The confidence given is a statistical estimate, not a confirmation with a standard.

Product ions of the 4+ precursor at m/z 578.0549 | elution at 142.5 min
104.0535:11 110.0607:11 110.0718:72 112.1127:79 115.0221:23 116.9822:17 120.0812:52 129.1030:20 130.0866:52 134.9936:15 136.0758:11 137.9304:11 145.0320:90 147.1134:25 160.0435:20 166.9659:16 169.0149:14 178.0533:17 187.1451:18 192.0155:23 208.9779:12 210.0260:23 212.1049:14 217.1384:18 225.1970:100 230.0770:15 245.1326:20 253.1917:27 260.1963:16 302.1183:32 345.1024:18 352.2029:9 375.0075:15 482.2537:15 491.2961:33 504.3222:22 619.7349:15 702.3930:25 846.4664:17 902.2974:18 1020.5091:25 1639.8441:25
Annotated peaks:
* 147.1134 = y1
* 260.1963 = y2
* 187.1451 = y3^2
* 504.3222 = y4
* 846.4664 = y7
* 253.1917 = b2
* 491.2961 = b4
* 702.3930 = b6
* 482.2537 = b8^2
* 1020.5091 = b9
* 129.1030 = y1-H2O
* 130.0866 = y1-NH3
* 112.1127 = a1
* 225.1970 = a2
* 212.1049 = int(PN)
* 217.1384 = int(IM-CO)
* 230.0770 = int(DN)
* 245.1326 = int(IM)
* 345.1024 = int(DND)
* 104.0535 = Imm-M
* 110.0718 = Imm-H
* 120.0812 = Imm-F
Likeliest peptide: [+26.0157]-IITHPNFNGNTLDNDIMLIK
Estimated confidence: 85%
Competing matches: none of these (prob. 15%)
Theoretical neutral mass: 2308.1886 Da; Precursor error: +0.8 ppm; Share of listed intensity explained: 62%; Bond coverage: 10 of 19; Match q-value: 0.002; Protein match: Trypsin (P00761); Location: 78-97; Organism: Sus scrofa; Neutral mass: 2308.190 Da; Residues the ladder does not order: I1-I2, T3-H4, P5-N6, F7-N8, N10-D13, N14-I16

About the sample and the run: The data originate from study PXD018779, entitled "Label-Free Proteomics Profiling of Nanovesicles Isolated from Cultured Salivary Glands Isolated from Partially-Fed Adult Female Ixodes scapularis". Organism of origin: Ixodes scapularis. Salivary gland culture 24 h in vesicle-free L15C300; vesicles concentrated (300 kDa), sucrose gradient, ultracentrifuged; SDS-PAGE, silver stain, in-gel trypsin/Lys-C digestion, ZipTip; nanoLC C18 180 min gradient, Q Exactive HF DDA. Sample conditions: material: salivary gland extracellular vesicles; time: partially fed adult female, 24 hours ex vivo culture; medium: L15C300 vesicle-free medium; extract: sucrose gradient vesicle fraction. Peptides were produced with trypsin as the protease. Tandem mass spectra were obtained on Q Exactive HF.